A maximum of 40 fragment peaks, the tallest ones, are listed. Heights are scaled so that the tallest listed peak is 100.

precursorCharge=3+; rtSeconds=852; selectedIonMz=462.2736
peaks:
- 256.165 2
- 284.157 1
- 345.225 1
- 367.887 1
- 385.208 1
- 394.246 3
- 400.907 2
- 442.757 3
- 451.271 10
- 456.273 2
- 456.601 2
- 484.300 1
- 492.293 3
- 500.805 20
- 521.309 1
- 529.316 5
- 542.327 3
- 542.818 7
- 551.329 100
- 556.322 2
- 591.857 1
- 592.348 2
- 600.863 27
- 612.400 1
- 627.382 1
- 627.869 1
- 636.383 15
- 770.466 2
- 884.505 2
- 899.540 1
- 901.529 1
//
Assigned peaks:
y10^2+: 551.329
y11^2+: 600.863
y9^2+: 500.805
y12^2+: 636.383
y8^2+: 451.271
y10-NH3^2+: 542.818
y10-H2O^2+: 542.327
y8-NH3^2+: 442.757
y7^2+: 394.246
y9-NH3^2+: 492.293
y8-NH3: 884.505
y11-NH3^2+: 592.348
p-H2O^3+: 456.273
p-NH3^3+: 456.601
y7-NH3: 770.466
a3: 256.165
y11-H2O^2+: 591.857
b4: 385.208
y5-NH3: 612.400
y8: 901.529
b3: 284.157
y10^3+: 367.887
y12-NH3^2+: 627.869
y3: 345.225
y4-NH3: 484.300
y12-H2O^2+: 627.382
Plausible peptides:
  [Acetyl]-AAVTVNSAKRGLR - confident
Mods: acetylation on the N-terminus
Monoisotopic mass: 1383.7946 Da
Matched intensity: 95%
Bond coverage: 7 of 12
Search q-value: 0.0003
Order taken from the database: S7-R10, G11-R13

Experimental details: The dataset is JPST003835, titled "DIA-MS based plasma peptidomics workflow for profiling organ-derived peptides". organism=Mus musculus. Digestion enzyme: none used. The instrument used was timsTOF HT.